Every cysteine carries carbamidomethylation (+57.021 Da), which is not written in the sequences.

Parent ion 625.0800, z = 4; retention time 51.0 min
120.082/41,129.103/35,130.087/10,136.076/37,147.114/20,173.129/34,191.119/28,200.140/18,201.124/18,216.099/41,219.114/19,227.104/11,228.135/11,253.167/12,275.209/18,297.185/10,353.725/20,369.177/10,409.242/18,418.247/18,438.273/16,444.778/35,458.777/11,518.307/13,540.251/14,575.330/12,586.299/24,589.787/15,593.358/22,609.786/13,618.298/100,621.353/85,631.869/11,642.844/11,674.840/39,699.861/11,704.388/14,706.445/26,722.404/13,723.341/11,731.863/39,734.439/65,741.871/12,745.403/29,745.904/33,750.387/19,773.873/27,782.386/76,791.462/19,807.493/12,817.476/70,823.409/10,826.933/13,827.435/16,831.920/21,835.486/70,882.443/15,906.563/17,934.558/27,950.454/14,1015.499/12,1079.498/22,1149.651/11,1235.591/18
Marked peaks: y1 = 147.114, y2 = 275.209, y3 = 438.273, y4 = 575.330, y7 = 950.454, y8 = 1079.498, y8++ = 540.251, y9++ = 589.787, y10 = 1235.591, y10++ = 618.298, y11++ = 674.840, y12++ = 731.863, y13++ = 782.386, y14++ = 831.920, y15++ = 882.443, b5 = 621.353, b6 = 734.439, b7 = 835.486, b7++ = 418.247, b8 = 934.558, b9++ = 518.307, b10 = 1149.651, b11++ = 631.869, y1-H2O = 129.103, y1-NH3 = 130.087, y8-CH4SO = 1015.499, y10-CH4SO++ = 586.299, y10-NH3++ = 609.786, y11-CH4SO++ = 642.844, y12-CH4SO++ = 699.861, y13-CH4SO++ = 750.387, y13-NH3++ = 773.873, y14-NH3++ = 823.409, b2-NH3 = 253.167, b7-H2O = 817.476, b7-H2O++ = 409.242, b8-H2O++ = 458.777, a5 = 593.358, a6 = 706.445, a7 = 807.493, a8 = 906.563, int TV-CO = 173.129, int NL-CO = 200.140, int TV = 201.124, int TN = 216.099, int NL = 228.135, F immonium = 120.082, Y immonium = 136.076
Plausible peptides:
1. IRFGFLTVTNLGVENM[+15.9949]NHYKK [90%]
Mods: oxidation on M16
Formula: C113H177N31O31S
Calculated monoisotopic mass: 2496.2947 Da
Explained intensity: 82%
Measured neutral mass: 2496.291 Da
Stretches of unproven order: I1-F5, N15-N17

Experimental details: Sample: Homo sapiens. Enzyme: trypsin. Note that fragmentation was by HCD.